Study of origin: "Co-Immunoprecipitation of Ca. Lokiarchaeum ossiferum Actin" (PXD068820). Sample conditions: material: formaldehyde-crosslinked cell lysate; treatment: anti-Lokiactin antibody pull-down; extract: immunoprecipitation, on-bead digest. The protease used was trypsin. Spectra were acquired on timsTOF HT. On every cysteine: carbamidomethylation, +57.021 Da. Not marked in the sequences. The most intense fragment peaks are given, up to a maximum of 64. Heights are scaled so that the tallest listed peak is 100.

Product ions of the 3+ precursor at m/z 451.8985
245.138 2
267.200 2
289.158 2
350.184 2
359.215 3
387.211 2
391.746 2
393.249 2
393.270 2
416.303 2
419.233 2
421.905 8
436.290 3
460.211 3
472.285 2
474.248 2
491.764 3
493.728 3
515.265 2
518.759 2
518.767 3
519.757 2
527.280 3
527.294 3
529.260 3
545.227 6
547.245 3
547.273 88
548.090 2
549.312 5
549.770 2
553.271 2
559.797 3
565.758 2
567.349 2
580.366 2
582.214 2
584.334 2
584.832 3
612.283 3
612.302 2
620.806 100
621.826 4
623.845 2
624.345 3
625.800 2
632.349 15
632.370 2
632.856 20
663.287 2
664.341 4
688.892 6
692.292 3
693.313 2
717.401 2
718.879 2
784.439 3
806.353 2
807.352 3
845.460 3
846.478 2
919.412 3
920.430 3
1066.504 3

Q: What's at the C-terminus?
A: R, that is, arginine.

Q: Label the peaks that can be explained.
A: [(419.233, "b4"), (460.211, "b8++"), (518.759, "y8++"), (547.273, "y9++"), (549.312, "y4"), (612.302, "y10-NH3++"), (620.806, "y10++"), (664.341, "y5"), (919.412, "b8")]

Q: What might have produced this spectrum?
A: LFGTRDDNLFR
Posterior probability: 99%

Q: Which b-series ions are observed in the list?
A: b4 and b8.